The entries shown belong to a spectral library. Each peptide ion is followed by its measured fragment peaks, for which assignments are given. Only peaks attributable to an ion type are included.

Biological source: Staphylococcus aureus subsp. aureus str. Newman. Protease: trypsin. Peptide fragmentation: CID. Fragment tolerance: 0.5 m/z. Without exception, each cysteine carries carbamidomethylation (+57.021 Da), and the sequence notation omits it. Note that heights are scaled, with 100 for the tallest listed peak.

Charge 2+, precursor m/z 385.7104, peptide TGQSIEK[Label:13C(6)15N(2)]
131.09:4 a2
137.18:5 y1-H2O
155.13:8 y1
159.08:16 b2
266.20:4 y2-H2O
284.23:10 y2
287.16:7 b3
306.68:11 y5^2+
335.23:2 y6^2+
356.24:2 b4-H2O
376.87:100 precursor-H2O^2+
397.31:5 y3
469.30:4 b5-H2O
484.37:55 y4
485.50:2 y4 13C
487.30:2 b5
594.41:5 y5-H2O
595.38:12 y5-NH3
598.32:8 b6-H2O
612.41:58 y5
616.37:7 b6
652.42:3 y6-NH3
669.46:30 y6
Confidence: 0.99

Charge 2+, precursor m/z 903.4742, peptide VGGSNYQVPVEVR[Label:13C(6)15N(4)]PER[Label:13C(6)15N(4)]
411.21:21 y3
658.34:26 y5-H2O
676.45:73 y5
689.32:11 b7-NH3
696.32:12 y11^2+
787.52:23 y6-H2O or b8-H2O
788.40:25 b8-NH3 or y6-NH3
805.46:21 y6 or b8
825.45:19 y14^2+
854.08:14 y15^2+
894.69:57 precursor-H2O^2+
983.61:100 b10-H2O or y8-H2O
1001.59:60 y8
1082.64:17 y9-H2O
1130.68:10 b11
1395.73:20 b13
1621.88:28 b15
1622.88:22 b15 13C
Confidence: 0.99

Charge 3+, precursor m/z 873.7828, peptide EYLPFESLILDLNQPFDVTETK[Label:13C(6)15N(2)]
406.29:7 b3
486.38:14 y4
536.94:11 y9^2+
708.13:8 y12^2+
764.67:22 y13^2+
779.48:7 b6
838.57:25 b14^2+ or a7
926.65:11 y8-H2O
944.55:78 y8
945.64:24 y8 13C
979.46:7 b8
1067.91:10 b18^2+
1072.71:9 y9
1092.72:21 b9
1098.83:71 y19-H2O^2+
1107.83:100 y19^2+
1118.55:10 b19^2+
1186.76:17 y10
1205.64:20 b10
1282.75:13 y11-NH3
1320.95:15 b11
Confidence: 0.99

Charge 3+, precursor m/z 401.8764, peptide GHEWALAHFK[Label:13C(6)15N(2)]
195.04:16 b2
291.06:11 b5^2+
302.15:18 y2
312.25:25 y5^2+
347.66:12 b6^2+ or y6^2+
439.31:31 y3
451.64:12 b8^2+
505.21:28 y8^2+
510.35:100 y4
511.36:30 y4 13C
581.21:65 b5
623.40:37 y5
694.38:16 y6 or b6
Confidence: 0.99